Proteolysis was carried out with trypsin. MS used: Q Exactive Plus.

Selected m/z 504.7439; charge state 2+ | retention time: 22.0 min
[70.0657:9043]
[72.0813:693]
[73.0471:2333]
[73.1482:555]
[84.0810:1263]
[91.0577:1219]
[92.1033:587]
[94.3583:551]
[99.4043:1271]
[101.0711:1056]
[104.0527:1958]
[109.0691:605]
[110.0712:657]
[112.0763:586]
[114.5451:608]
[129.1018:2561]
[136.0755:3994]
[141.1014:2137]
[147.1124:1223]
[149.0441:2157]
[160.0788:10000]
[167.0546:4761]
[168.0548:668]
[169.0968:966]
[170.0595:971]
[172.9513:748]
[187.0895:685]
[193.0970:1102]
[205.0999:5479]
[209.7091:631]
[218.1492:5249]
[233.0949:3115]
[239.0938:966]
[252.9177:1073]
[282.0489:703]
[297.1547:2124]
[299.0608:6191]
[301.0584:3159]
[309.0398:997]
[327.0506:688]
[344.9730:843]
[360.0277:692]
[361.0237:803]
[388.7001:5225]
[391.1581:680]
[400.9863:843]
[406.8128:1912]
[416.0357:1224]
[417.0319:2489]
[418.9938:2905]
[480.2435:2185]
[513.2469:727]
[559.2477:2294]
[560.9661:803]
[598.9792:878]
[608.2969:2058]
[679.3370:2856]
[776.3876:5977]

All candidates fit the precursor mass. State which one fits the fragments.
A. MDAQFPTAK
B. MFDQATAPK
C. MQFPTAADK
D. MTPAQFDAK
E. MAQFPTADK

Selected: D, MTPAQFDAK. Matching the b and y ions to the spectrum gives 2 for A, 1 for B, 1 for C, 8 for D and 1 for E.

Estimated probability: 99%
Ions assigned:
mz,ion
70.07,imm. P
84.08,imm. K-17
101.07,imm. Q
104.05,imm. M
129.10,y1-18
147.11,y1
205.10,a2
218.15,y2
233.09,b2
297.15,int(PAQ)
388.70,y7^2
391.16,int(QFD)
480.24,y4
559.25,int(PAQFD)
608.30,y5
679.34,y6
776.39,y7